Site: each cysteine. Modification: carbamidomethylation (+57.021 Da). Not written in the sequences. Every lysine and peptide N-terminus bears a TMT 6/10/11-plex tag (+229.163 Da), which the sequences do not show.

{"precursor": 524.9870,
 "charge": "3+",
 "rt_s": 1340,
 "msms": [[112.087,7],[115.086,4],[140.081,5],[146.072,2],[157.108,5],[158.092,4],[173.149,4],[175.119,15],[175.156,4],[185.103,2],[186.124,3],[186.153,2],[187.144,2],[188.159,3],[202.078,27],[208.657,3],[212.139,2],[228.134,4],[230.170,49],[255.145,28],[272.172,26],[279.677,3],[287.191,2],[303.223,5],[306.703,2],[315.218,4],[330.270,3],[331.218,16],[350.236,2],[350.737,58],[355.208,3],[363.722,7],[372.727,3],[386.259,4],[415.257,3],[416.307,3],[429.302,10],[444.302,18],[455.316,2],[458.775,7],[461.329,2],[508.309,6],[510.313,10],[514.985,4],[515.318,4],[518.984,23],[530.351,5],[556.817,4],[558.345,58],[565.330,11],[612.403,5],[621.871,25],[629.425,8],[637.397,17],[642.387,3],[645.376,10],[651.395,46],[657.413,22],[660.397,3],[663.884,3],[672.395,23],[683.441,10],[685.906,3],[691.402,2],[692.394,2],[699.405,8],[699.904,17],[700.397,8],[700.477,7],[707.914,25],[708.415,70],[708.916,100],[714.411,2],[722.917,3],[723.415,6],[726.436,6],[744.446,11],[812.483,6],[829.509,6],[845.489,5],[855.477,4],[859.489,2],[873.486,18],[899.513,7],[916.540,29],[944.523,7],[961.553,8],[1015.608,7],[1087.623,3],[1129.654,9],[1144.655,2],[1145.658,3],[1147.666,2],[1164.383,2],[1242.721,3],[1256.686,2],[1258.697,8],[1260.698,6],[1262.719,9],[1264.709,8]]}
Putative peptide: TLNVSEAKPR (secure, 99%)
Molecular formula: C63[13C]8H123N17[15N]2O20
Theoretical neutral mass: 1571.9401 Da
Measured neutral mass: 1571.939 Da
Order not fixed by the main ion series: none
Interpreted peaks: 112.087 imm. R-NH3; 157.108 y1-H2O+; 158.092 y1-NH3+; 175.119 y1+; 228.134 int LN; 230.170 whole tag; 255.145 y2-NH3+; 272.172 y2+; 303.223 a1+; 306.703 y3-NH3++; 315.218 y3++; 331.218 b1+; 350.737 y4++; 415.257 y5++; 416.307 a2+; 429.302 int AK; 444.302 b2+; 455.316 int KP; 458.775 y6++; 508.309 y7++; 518.984 prec-H2O+++; 530.351 a3+; 556.817 y8-NH3++; 558.345 b3+; 565.330 y8++; 612.403 y3-NH3+; 621.871 y9++; 629.425 y3+; 642.387 b8-H2O++; 645.376 int SEAK; 651.395 b8++; 657.413 b4+; 683.441 y4-NH3+; 691.402 b9-NH3++; 726.436 b5-H2O+; 744.446 b5+; 812.483 y5-NH3+; 829.509 y5+; 845.489 a6+; 855.477 b6-H2O+; 873.486 b6+; 899.513 y6-NH3+; 916.540 y6+; 944.523 b7+; 1015.608 y7+; 1129.654 y8+

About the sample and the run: Origin (species): Chryseobacterium sp. P567. The digestion used trypsin. The spectra come from Orbitrap Exploris 480, and fragmentation was by HCD.